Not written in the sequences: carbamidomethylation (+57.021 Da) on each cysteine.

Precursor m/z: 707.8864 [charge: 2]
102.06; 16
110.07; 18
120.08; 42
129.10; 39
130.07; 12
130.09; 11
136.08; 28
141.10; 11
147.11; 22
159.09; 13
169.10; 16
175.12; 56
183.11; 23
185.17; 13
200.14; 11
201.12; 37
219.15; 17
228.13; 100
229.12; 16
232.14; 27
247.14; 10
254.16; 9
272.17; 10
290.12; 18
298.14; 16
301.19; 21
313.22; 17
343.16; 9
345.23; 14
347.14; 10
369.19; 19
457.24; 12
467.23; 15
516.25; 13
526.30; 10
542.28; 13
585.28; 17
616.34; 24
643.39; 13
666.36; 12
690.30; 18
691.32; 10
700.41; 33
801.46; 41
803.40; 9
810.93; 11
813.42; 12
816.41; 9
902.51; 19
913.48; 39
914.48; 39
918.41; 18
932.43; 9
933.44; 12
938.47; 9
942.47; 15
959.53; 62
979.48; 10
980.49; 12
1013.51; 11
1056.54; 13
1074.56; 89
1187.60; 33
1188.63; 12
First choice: AGVIDGTTGGQLLGR [99%]
Share of listed intensity explained: 35% | Source protein: ROK family glucokinase (Esi_0010_0205, D8LC70) | Position in protein: 22-36 | Organism: Ectocarpus siliculosus | Precursor neutral mass: 1413.758 Da | Stretches of unproven order: A1-V3, G10-L12
Fragment assignments: 228.13 is b3+ | 1074.56 is y11+ | 959.53 is y10+ | 175.12 is y1+ | 801.46 is y8+ | 700.41 is y7+ | 232.14 is y2+ | 902.51 is y9+ | 345.23 is y3+ | 1056.54 is y11-H2O+ | 643.39 is y6+ | 200.14 is a3+

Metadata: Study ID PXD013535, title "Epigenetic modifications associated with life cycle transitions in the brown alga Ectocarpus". Organism(s): Ectocarpus siliculosus. Recorded for this sample: strain: Ec32; material: histones from isolated nuclei; extract: acid-extracted histones, SDS-PAGE gel band, protease digest. Digestion: trypsin. Data were collected with HCD fragmentation on Q Exactive HF-X.